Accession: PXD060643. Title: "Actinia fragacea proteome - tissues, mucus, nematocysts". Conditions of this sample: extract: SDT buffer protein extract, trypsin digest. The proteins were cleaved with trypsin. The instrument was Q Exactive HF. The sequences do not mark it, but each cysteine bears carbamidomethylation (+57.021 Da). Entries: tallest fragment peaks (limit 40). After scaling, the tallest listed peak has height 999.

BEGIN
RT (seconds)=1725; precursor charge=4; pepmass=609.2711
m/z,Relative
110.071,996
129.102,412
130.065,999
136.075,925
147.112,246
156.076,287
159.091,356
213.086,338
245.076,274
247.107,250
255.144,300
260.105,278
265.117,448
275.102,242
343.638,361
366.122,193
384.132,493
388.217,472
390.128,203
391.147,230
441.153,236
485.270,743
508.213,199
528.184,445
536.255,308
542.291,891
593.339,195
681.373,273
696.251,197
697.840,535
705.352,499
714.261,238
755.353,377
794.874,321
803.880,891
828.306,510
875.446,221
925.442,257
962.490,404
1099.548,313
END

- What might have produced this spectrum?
  DMHGSWNPDTGHHSGLYGPPGSK [99%]

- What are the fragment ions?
  147.112 (y1), 388.217 (y4), 485.270 (y5), 542.291 (y6), 705.352 (y7), 962.490 (y10), 1099.548 (y11), 697.840 (y14^2), 755.353 (y15^2), 803.880 (y16^2), 536.255 (y16^3), 384.132 (b3), 441.153 (b4), 528.184 (b5), 714.261 (b6), 828.306 (b7), 129.102 (y1-H2O), 794.874 (y16-H2O^2), 366.122 (b3-H2O), 696.251 (b6-H2O), 213.086 (PD internal), 508.213 (PDTGH internal), 110.071 (immonium H), 136.075 (immonium Y), 159.091 (immonium W)